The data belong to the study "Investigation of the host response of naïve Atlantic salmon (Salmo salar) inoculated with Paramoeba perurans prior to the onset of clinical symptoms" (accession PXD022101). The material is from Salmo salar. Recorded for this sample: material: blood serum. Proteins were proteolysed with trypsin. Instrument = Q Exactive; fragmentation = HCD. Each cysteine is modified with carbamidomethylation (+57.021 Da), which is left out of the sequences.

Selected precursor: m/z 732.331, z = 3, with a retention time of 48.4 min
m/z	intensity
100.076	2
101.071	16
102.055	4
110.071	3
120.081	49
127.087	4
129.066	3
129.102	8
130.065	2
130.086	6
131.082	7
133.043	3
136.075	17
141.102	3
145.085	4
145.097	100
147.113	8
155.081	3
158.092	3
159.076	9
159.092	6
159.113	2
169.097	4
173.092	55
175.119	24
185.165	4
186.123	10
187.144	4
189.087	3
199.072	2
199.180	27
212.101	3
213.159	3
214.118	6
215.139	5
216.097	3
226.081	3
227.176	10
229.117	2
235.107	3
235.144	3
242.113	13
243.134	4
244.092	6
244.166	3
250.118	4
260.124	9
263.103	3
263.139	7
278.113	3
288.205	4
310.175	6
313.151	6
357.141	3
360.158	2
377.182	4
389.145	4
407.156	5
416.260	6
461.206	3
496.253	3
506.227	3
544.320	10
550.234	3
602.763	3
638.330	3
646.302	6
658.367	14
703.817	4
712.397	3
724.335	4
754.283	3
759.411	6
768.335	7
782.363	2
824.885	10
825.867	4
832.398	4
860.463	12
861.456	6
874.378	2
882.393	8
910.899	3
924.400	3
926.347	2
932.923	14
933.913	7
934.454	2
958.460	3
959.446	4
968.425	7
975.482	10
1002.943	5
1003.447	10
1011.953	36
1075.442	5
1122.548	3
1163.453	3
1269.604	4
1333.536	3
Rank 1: TASATDIEDFFDTTNQQIR and a sodium ion in place of a proton (+21.982 Da), position not fixed by the fragments
Match probability: 90%
Measured neutral mass: 2193.971 Da
Peaks accounted for: a2 145.10, b2 173.09, Imm-F 120.08, y17++ 1011.95, y1 175.12, Imm-Q 101.07, y5 658.37, y15++ 932.92, b3-H2O 242.11, y7 860.46, y13++ 824.89, y4 544.32, y8 975.48, y17-NH3++ 1003.45, b3 260.12, internal AS 159.08, y14++ 882.39, y12++ 768.34, internal AS-CO 131.08, y16++ 968.43, y3 416.26, y6 759.41, b4-H2O 313.15, internal IE-CO 215.14, y17-H2O++ 1002.94, internal IE 243.13, y2 288.21, y10 1269.60, y11++ 703.82, Imm-E 102.06, y16-H2O++ 959.45, y9 1122.55, y15-NH3++ 924.40, internal TN 216.10, internal FD 263.10, y8-NH3 958.46, y1-NH3 158.09, b2-H2O 155.08, internal FD-CO 235.11, internal DI 229.12